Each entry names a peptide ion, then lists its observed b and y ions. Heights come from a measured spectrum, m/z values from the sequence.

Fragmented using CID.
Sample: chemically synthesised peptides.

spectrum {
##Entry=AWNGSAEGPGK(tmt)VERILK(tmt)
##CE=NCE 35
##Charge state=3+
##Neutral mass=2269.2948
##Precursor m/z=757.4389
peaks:
<376.276, 100> = y1
<948.020, 79> = b16(2+)
<870.374, 30> = b9
<700.971, 29> = y8(2+)
<587.257, 26> = b6
<489.360, 18> = y2
<716.300, 18> = b7
<1400.935, 14> = y8
<602.444, 11> = y3
<692.365, 11> = b12(2+)
<842.530, 10> = y11(2+)
<749.498, 9> = y9(2+)
<834.936, 9> = b14(2+)
<642.830, 8> = b11(2+)
<891.478, 8> = b15(2+)
<301.726, 7> = y3(2+)
<950.075, 7> = y14(2+)
<672.461, 6> = y7(2+)
<927.396, 6> = b10
<1284.653, 6> = b11
<516.220, 5> = b5
<778.008, 5> = y10(2+)
<429.188, 4> = b4
<444.297, 4> = y5(2+)
<493.832, 3> = y6(2+)
<773.321, 3> = b8
<878.048, 3> = y12(2+)
<921.564, 3> = y13(2+)
<986.656, 3> = y6
<1383.722, 3> = b12
<1555.010, 3> = y10
<1684.052, 3> = y11
<258.124, 2> = b2
<1007.096, 2> = y15(2+)
<1497.988, 2> = y9
<372.167, 1> = b3
}

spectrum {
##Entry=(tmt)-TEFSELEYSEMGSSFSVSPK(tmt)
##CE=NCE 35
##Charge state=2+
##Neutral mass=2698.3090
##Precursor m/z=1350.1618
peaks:
<1065.530, 100> = b7
<473.328, 71> = y2
<560.361, 54> = y3
<823.404, 52> = b5
<1228.594, 50> = b8
<1124.615, 46> = y9
<1634.793, 42> = y13
<1471.730, 41> = y12
<936.488, 40> = b6
<1444.668, 38> = b10
<1255.655, 35> = y10
<1575.709, 34> = b11
<980.561, 25> = y7
<746.461, 24> = y5
<1315.625, 24> = b9
<1067.593, 22> = y8
<1763.836, 21> = y14
<1384.698, 19> = y11
<460.260, 16> = b2
<893.529, 16> = y6
<1632.730, 15> = b12
<1719.762, 15> = b13
<1876.920, 15> = y15
<694.361, 14> = b4
<607.329, 12> = b3
<1953.863, 11> = b15
<659.429, 10> = y4
<1806.794, 8> = b14
<376.276, 7> = y1
<1120.535, 3> = y18(2+)
<1003.485, 2> = y16(2+)
<1185.056, 2> = y19(2+)
<938.964, 1> = y15(2+)
}

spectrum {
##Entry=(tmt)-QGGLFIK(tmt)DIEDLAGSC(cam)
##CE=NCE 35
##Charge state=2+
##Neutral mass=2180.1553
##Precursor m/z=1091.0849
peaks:
<837.977, 100> = b11(2+)
<930.038, 58> = b13(2+)
<894.519, 39> = b12(2+)
<1002.064, 34> = b15(2+)
<958.548, 30> = b14(2+)
<659.400, 29> = b8(2+)
<845.508, 25> = b6
<912.474, 21> = y15(2+)
<780.464, 17> = b10(2+)
<715.942, 14> = b9(2+)
<855.453, 14> = y13(2+)
<798.911, 13> = y12(2+)
<883.963, 13> = y14(2+)
<1336.662, 13> = y10
<668.834, 11> = y10(2+)
<864.377, 11> = y8
<585.356, 9> = b4
<979.404, 9> = y9
<1596.814, 9> = y12
<725.376, 8> = y11(2+)
<732.424, 8> = b5
<1823.941, 8> = y15
<1202.766, 7> = b7
<1317.793, 7> = b8
<1559.920, 7> = b10
<1430.877, 5> = b9
<1449.746, 5> = y11
<1674.947, 5> = b11
<1766.920, 5> = y14
<358.229, 4> = b1
<415.250, 4> = b2
<472.272, 4> = b3
<507.223, 3> = y5
<622.250, 3> = y6
<751.293, 3> = y7
<394.139, 1> = y4
<1788.031, 1> = b12
<1859.068, 1> = b13
}

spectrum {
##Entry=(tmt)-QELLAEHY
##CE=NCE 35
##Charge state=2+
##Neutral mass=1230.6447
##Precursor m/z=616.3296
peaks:
<525.793, 100> = b7(2+)
<913.519, 100> = b6
<784.477, 27> = b5
<713.440, 23> = b4
<319.140, 21> = y2
<600.355, 9> = b3
<487.271, 6> = b2
<519.220, 5> = y4
<448.183, 4> = y3
<745.388, 3> = y6
<358.229, 2> = b1
<632.304, 2> = y5
<874.430, 2> = y7
}

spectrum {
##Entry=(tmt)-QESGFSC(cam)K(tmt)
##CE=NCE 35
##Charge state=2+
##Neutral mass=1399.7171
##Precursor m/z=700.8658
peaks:
<914.460, 100> = y6
<1043.503, 88> = y7
<487.271, 68> = b2
<623.338, 62> = y3
<827.428, 49> = y5
<358.229, 46> = b1
<376.276, 38> = y1
<536.306, 31> = y2
<778.393, 31> = b5
<574.303, 30> = b3
<1025.456, 26> = b7
<631.325, 23> = b4
<770.407, 20> = y4
<865.425, 19> = b6
<522.255, 5> = y7(2+)
<385.707, 3> = y4(2+)
<457.734, 3> = y6(2+)
<414.218, 2> = y5(2+)
}

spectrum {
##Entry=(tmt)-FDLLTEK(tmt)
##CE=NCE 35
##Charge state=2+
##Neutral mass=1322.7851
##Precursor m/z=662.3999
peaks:
<492.266, 100> = b2
<832.534, 72> = y5
<606.366, 64> = y3
<719.450, 42> = y4
<605.350, 34> = b3
<376.276, 32> = y1
<948.524, 32> = b6
<718.434, 30> = b4
<947.561, 27> = y6
<377.239, 24> = b1
<505.318, 16> = y2
<819.481, 9> = b5
}

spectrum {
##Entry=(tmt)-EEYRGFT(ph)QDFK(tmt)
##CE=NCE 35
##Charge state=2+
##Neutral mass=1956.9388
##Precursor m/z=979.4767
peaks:
<523.344, 100> = y2
<947.444, 80> = y5
<1094.512, 74> = y6
<766.430, 52> = y4
<791.842, 47> = b10(2+)
<1435.609, 45> = b9
<807.420, 32> = b4
<660.795, 31> = b8(2+)
<376.276, 27> = y1
<488.255, 17> = b2
<638.371, 15> = y3
<1151.534, 12> = y7
<718.308, 11> = b9(2+)
<864.441, 11> = b5
<1011.510, 11> = b6
<735.853, 9> = y9(2+)
<1470.698, 9> = y9
<1582.678, 9> = b10
<359.213, 8> = b1
<651.319, 8> = b3
<576.270, 7> = y7(2+)
<654.321, 6> = y8(2+)
<800.374, 6> = y10(2+)
<474.225, 5> = y5(2+)
<1320.582, 5> = b8
<506.258, 4> = b6(2+)
<1307.635, 3> = y8
<1192.524, 2> = b7
<1599.741, 1> = y10
}

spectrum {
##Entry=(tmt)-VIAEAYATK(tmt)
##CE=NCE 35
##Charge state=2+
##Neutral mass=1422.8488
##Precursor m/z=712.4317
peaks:
<642.402, 100> = b4
<1095.625, 77> = y8
<329.239, 76> = b1
<982.541, 70> = y7
<782.461, 66> = y5
<442.323, 64> = b2
<477.323, 60> = y2
<548.361, 58> = y3
<513.360, 44> = b3
<911.504, 41> = y6
<876.503, 37> = b6
<376.276, 34> = y1
<947.540, 32> = b7
<1048.588, 13> = b8
<713.440, 2> = b5
<548.316, 1> = y8(2+)
}

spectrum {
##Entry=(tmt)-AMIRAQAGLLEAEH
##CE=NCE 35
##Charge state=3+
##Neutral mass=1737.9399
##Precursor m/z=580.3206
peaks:
<792.443, 100> = b13(2+)
<692.403, 29> = b11(2+)
<727.921, 24> = b12(2+)
<627.881, 7> = b10(2+)
<356.156, 2> = y3
<486.287, 1> = b7(2+)
<545.332, 1> = b3
<701.433, 1> = b4
}

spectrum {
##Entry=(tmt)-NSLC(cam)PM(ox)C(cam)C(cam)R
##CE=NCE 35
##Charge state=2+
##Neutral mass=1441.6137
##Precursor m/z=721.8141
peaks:
<704.360, 100> = b4
<544.329, 30> = b3
<370.138, 27> = y5(2+)
<739.268, 26> = y5
<899.299, 23> = y6
<431.245, 18> = b2
<948.448, 16> = b6
<1099.415, 14> = y8
<344.213, 13> = b1
<1012.383, 12> = y7
<1268.509, 8> = b8
<1108.479, 6> = b7
<495.180, 5> = y3
<335.150, 3> = y2
<642.216, 3> = y4
<801.413, 2> = b5
<321.611, 1> = y4(2+)
<450.153, 1> = y6(2+)
}

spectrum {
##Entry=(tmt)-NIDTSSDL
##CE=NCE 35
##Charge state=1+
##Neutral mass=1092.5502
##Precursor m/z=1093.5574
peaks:
<962.463, 100> = b7
<572.324, 54> = b3
<760.404, 14> = b5
<673.372, 13> = b4
<847.436, 11> = b6
<457.297, 10> = b2
<344.213, 7> = b1
}

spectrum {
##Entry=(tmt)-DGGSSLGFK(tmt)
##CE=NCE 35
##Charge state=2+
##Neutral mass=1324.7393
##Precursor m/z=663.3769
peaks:
<981.557, 100> = y8
<580.366, 94> = y3
<376.276, 60> = y1
<345.197, 58> = b1
<950.478, 44> = b8
<746.388, 43> = b6
<633.304, 36> = b5
<803.410, 35> = b7
<693.450, 33> = y4
<780.482, 33> = y5
<546.272, 27> = b4
<523.344, 22> = y2
<867.514, 20> = y6
<459.240, 18> = b3
<924.535, 16> = y7
<402.219, 10> = b2
<462.771, 2> = y7(2+)
}

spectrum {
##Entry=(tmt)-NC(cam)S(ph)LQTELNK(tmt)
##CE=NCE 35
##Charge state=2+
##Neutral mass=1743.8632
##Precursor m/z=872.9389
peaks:
<833.493, 100> = y5
<1074.636, 23> = y7
<603.403, 16> = y3
<376.276, 12> = y1
<490.319, 10> = y2
<961.552, 10> = y6
<732.445, 9> = y4
<912.385, 7> = b5
<344.213, 5> = b1
<504.244, 4> = b2
<701.336, 4> = y9(2+)
<1255.559, 4> = b8
<1369.602, 4> = b9
<784.326, 3> = b4
<1142.475, 3> = b7
<671.242, 2> = b3
<481.279, 1> = y6(2+)
<1241.634, 1> = y8
<1401.665, 1> = y9
}

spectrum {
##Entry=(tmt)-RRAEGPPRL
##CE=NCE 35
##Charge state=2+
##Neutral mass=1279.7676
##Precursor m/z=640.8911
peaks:
<575.344, 100> = b8(2+)
<539.330, 16> = y5
<742.452, 8> = b4
<613.410, 7> = b3
<386.271, 3> = b1
<482.309, 2> = y4
<542.372, 2> = b2
<739.410, 2> = y7
<895.511, 2> = y8
<896.526, 2> = b6
<448.767, 1> = b6(2+)
<497.293, 1> = b7(2+)
<668.373, 1> = y6
}